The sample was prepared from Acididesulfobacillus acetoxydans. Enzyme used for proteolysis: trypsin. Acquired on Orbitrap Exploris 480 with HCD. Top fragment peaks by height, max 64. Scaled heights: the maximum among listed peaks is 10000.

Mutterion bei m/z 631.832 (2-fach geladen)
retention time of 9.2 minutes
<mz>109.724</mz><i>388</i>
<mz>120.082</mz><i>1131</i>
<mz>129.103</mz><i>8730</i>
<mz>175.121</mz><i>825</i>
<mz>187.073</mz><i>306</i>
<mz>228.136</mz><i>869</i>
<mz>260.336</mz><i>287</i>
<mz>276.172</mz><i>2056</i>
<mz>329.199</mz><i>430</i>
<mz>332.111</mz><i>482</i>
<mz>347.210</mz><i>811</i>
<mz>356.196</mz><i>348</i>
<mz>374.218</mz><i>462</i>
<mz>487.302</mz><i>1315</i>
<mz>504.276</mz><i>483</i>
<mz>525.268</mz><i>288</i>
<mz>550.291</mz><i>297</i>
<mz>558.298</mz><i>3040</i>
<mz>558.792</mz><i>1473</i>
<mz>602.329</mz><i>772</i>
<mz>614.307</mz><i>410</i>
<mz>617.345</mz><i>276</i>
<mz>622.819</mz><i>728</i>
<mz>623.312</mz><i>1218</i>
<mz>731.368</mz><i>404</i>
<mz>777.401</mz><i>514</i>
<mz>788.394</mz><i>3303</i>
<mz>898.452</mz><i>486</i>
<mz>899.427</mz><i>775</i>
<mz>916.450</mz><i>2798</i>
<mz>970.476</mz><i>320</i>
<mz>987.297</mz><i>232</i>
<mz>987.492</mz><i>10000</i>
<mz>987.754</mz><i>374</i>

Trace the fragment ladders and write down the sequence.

The precursor, m/z 631.832 with charge state 2+, has neutral mass 1261.649 Da.

Reading from the C-terminal end, the y series starts at water plus a proton (19.018):
y1 175.121: +156.103 = R
y3 374.218: +199.097 = perhaps A + Q (order unknown)
y4 487.302: +113.084 = L/I
y5 602.329: +115.027 = D
y6 731.368: +129.039 = E
y7 788.394: +57.026 = G
y8 916.450: +128.056 = Q
y9 987.492: +71.042 = A
End of the y ladder to MH+: 275.16 = perhaps F + K (order unknown)

We read the b series from the N-terminus, starting from a proton (1.007):
b2 276.172: +275.165 = perhaps F + K (order unknown)
b3 347.210: +71.038 = A

Together the steps give <275.165>AQGEDL<199.097>R, with each open stretch written as its mass. Leu and Ile weigh the same, so both are written L.

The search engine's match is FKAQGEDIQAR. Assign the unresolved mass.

275.165 = FK (calculated 275.163)
199.097 = QA (calculated 199.096)
Whole peptide: calculated 1261.641 Da, measured 1261.649.

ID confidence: 99%
Fragment matches: 120.082 Imm-F; 175.121 y1; 187.073 internal GE; 276.172 b2; 329.199 b3-H2O; 347.210 b3; 374.218 y3; 487.302 y4; 558.298 y10²⁺; 602.329 y5; 731.368 y6; 788.394 y7; 899.427 y8-NH3; 916.450 y8; 987.492 y9